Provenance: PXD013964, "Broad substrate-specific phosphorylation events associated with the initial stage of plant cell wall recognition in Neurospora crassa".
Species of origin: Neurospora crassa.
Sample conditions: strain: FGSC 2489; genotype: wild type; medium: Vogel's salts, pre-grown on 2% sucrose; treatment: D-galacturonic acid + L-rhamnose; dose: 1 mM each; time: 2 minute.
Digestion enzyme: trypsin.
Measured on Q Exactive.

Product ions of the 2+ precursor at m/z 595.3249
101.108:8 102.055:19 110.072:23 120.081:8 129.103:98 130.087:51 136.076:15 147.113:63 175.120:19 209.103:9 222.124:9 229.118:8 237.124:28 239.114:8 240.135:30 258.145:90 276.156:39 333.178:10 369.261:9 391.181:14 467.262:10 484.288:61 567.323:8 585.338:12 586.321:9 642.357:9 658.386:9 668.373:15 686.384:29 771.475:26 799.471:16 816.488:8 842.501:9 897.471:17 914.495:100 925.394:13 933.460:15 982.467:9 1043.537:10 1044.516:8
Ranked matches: {"RVIDTTLDEK": 0.99}
Precursor mass error: +0.2 ppm
Intensity explained: 76%
Bonds covered: 7 of 9
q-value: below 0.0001
Protein: Succinate dehydrogenase [ubiquinone] flavoprotein subunit, mitochondrial (tca-12, A7UWT5)
Taxon: Neurospora crassa
Fragment assignments: 914.50 = b8, 129.10 = y1-H2O, 258.15 = y2-H2O, 147.11 = y1, 484.29 = b4, 130.09 = y1-NH3, 276.16 = y2, 686.38 = b6, 771.48 = a7, 102.06 = imm. E, 897.47 = b8-NH3, 799.47 = b7, 668.37 = b6-H2O, 391.18 = y3, 585.34 = b5, 1043.54 = b9, 467.26 = b4-NH3, 369.26 = b3, 586.32 = precursor-H2O(2+), 658.39 = a6, 567.32 = b5-H2O, 101.11 = imm. K, 229.12 = internal-ID